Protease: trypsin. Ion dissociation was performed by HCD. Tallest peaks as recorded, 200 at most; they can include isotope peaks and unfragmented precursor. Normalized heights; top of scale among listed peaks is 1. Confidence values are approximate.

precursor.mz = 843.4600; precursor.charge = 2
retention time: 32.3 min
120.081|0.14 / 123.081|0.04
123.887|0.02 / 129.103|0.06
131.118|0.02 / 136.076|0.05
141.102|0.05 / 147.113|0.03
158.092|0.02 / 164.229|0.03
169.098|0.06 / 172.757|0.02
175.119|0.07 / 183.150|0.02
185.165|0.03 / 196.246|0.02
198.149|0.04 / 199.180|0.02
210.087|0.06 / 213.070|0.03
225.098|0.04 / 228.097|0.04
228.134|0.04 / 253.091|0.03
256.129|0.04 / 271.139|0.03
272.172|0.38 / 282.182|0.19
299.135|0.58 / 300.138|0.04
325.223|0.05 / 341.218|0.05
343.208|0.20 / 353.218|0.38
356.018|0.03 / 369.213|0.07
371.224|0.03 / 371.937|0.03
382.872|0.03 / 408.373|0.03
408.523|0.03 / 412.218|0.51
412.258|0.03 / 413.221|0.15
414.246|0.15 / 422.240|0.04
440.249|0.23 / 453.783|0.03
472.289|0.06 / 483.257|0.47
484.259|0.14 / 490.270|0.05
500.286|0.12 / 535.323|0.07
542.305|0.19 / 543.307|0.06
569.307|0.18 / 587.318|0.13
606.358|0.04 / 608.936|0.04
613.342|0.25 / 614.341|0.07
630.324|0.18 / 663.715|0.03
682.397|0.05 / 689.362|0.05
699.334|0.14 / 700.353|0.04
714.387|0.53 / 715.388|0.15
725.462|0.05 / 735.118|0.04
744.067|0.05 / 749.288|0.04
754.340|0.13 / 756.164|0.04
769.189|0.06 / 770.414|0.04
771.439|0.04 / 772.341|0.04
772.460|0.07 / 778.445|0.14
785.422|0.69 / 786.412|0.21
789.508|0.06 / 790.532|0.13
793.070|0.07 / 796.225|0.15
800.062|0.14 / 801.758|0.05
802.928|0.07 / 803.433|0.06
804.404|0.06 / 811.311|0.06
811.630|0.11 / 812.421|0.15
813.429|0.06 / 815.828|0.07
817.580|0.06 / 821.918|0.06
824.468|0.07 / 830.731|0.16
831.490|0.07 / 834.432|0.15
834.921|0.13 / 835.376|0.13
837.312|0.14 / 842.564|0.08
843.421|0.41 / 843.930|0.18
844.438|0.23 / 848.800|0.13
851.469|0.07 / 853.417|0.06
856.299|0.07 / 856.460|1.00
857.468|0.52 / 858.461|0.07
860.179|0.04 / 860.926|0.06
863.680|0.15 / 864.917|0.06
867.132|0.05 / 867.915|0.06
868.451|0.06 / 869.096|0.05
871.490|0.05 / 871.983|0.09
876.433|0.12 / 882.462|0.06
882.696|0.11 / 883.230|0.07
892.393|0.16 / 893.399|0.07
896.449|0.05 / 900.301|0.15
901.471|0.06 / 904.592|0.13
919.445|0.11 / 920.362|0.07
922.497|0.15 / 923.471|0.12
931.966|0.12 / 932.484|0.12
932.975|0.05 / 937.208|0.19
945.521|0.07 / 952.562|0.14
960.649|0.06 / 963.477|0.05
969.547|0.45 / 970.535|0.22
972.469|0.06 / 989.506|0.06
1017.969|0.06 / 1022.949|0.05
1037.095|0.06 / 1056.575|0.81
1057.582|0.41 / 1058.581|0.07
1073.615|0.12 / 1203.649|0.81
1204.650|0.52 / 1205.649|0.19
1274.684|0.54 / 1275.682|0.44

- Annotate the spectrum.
  y1 = 175.119; y2 = 272.172; y3 = 343.208; y4 = 414.246; y5 = 542.305; y6 = 613.342; y7 = 714.387; y8 = 785.422; y9 = 856.460; y10 = 969.547; y11 = 1056.575; y12 = 1203.649; y13 = 1274.684; b2 = 228.097; b3 = 299.135; b4 = 412.218; b5 = 483.257; b6 = 630.324; b9 = 901.471; y1-NH3 = 158.092; b2-H2O = 210.087; b8-H2O = 812.421; a3 = 271.139; int PA-CO = 141.102; int PA = 169.098; int PAL = 282.182; int PALA = 353.218; int PALAF = 500.286; int PALAFS = 587.318; immonium F = 120.081; b3 M+1 = 300.138; b4 M+1 = 413.221; b5 M+1 = 484.259; y5 M+1 = 543.307; y6 M+1 = 614.341; y7 M+1 = 715.388; b8-H2O M+1 = 813.429; y9 M+1 = 857.468; y11 M+1 = 1057.582; y11 M+2 = 1058.581; y12 M+1 = 1204.650; y12 M+2 = 1205.649; y13 M+1 = 1275.682

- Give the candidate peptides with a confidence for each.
  [Carbamyl]-SPALAFSLAATAQAAPR, probability 90%

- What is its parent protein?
  KH domain-containing RNA-binding protein QKI (QKI, Q96PU8), residues 211 to 227.

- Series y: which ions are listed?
  y1, y2, y3, y4, y5, y6, y7, y8, y9, y10, y11, y12 and y13.

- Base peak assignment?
  The ion at m/z 856.460 is y9, corresponding to the last 9 residues (AATAQAAPR), charge 1+.